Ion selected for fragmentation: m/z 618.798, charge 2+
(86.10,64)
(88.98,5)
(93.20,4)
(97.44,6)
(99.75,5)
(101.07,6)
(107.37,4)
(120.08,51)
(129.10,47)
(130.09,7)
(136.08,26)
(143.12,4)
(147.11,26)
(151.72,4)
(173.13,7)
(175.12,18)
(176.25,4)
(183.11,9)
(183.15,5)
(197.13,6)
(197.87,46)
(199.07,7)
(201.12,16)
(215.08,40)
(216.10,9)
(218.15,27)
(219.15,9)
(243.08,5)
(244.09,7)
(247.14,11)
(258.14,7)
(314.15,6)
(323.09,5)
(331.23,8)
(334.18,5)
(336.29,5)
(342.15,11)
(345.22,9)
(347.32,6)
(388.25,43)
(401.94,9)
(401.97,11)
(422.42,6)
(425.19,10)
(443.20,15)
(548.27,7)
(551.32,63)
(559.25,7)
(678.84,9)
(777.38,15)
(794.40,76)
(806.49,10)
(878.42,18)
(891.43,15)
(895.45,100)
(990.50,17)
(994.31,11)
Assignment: C[Pyro-carbamidomethyl]VVTNEYGLAK
Est. probability: 75%
Lower-ranked matches: other, probability 25%
Observed mass: 1235.581 Da
Explained peaks: 86.10 [Imm-L/I] | 129.10 [y1-H2O] | 130.09 [y1-NH3] | 136.08 [Imm-Y] | 147.11 [y1] | 201.12 [y2-NH3] | 215.08 [a2] | 216.10 [TN internal] | 218.15 [y2] | 243.08 [b2] | 244.09 [NE internal] | 314.15 [a3] | 331.23 [y3] | 334.18 [YGL internal] | 342.15 [b3] | 388.25 [y4] | 425.19 [b4-H2O] | 443.20 [b4] | 551.32 [y5] | 777.38 [y7-NH3] | 794.40 [y7] | 878.42 [y8-NH3] | 895.45 [y8]

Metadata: Sample source (organism): Schistosoma mansoni. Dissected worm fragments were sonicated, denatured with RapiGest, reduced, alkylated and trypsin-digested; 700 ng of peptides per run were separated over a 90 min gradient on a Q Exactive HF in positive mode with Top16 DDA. Recorded for this sample: material: esophageal fragment of adult worm; time: adult, 45 days after mouse infection. The protease here was trypsin. Instrument used: Q Exactive HF.